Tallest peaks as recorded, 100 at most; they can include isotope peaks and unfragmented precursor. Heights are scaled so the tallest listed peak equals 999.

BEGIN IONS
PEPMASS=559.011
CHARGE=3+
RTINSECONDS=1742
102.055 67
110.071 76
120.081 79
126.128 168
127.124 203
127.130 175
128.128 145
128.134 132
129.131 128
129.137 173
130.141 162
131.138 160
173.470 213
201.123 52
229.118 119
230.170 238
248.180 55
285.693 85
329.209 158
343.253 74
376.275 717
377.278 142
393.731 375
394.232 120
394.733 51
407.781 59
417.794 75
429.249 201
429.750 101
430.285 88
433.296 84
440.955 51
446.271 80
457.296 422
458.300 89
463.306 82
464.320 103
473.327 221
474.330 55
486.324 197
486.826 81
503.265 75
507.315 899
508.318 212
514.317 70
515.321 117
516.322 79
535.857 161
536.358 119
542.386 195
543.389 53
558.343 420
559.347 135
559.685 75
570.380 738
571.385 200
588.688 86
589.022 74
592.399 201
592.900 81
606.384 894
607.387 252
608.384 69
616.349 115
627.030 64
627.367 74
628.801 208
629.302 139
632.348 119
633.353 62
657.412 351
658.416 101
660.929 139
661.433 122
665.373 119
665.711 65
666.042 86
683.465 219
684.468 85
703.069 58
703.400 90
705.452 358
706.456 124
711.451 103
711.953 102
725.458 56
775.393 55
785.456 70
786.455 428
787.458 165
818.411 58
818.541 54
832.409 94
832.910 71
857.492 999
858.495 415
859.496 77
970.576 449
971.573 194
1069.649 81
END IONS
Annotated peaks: 376.28 y1+, 507.32 y2+, 606.38 y3+, 705.45 y4+, 818.54 y5+, 430.29 b2+, 657.41 b4+, 786.46 b5+, 857.49 b6+, 970.58 b7+, 1069.65 b8+, 201.12 internal-VE-CO, 229.12 internal-VE, 102.06 immonium E, 230.17 intact tag, 126.13 reporter ion, 127.12 reporter ion, 127.13 reporter ion, 128.13 reporter ion, 128.13 reporter ion, 129.13 reporter ion, 129.14 reporter ion, 130.14 reporter ion, 131.14 reporter ion, 377.28 y1+ isotope, 508.32 y2+ isotope, 607.39 y3+ isotope, 658.42 b4+ isotope, 706.46 y4+ isotope, 787.46 b5+ isotope, 858.50 b6+ isotope, 859.50 b6+ 2nd isotope, 971.57 b7+ isotope
Sequence: [TMT6plex]-TVQVEALVVMK[TMT6plex]
Confidence: 99%
Next best: none found
Mods: a TMT 6/10/11-plex tag on the N-terminus and a TMT 6/10/11-plex tag on K11
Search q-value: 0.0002
Species: Chaetomium thermophilum
Order not fixed by the main ion series: T1-V2, Q3-V4

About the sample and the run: The sample was prepared from Thermochaetoides thermophila. Recorded for this sample: strain: CGMCC 3.17990; material: mycelium; medium: CCM medium; time: 3 days growth; temperature: 30, 50 and 55 °C mixed in one TMT set; fraction: 15. Proteins were proteolysed with trypsin. Recorded with HCD fragmentation (instrument: Q Exactive Plus).